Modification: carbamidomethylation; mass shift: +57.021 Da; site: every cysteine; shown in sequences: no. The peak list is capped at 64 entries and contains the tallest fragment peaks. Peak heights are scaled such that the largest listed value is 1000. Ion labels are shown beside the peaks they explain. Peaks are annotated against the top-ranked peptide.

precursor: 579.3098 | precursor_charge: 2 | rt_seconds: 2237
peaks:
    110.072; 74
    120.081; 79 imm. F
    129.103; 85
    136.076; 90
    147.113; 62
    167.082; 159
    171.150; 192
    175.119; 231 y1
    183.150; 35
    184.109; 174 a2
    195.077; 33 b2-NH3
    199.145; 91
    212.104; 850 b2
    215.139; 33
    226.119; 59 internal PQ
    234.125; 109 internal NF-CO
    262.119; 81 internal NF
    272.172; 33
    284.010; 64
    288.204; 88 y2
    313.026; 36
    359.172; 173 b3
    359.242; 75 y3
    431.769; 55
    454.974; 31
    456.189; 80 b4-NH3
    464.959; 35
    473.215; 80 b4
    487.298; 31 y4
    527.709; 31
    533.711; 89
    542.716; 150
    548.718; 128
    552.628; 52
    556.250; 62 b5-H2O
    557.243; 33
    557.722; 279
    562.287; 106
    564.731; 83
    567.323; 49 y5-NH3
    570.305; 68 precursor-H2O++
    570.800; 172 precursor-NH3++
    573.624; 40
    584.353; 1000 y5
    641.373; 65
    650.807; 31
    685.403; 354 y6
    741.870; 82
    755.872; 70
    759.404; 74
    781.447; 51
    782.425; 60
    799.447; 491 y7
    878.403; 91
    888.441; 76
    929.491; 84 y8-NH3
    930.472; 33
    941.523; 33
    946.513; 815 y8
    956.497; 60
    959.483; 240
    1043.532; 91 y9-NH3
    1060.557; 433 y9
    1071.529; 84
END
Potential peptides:
#1 PNFNTPQALR (firm)
Modified residues: none
Molecular formula: C51H80N16O15
Calculated mass: 1156.5989 Da
Precursor mass error: +5.3 ppm
Protein match: GON-4-like protein (GON4L, Q3T8J9)
Residues: 622-631
Precursor neutral mass: 1156.605 Da
Order not shown by the fragments: none

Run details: Organism of origin: Homo sapiens. Cleavage enzyme: trypsin. Fragmentation by HCD.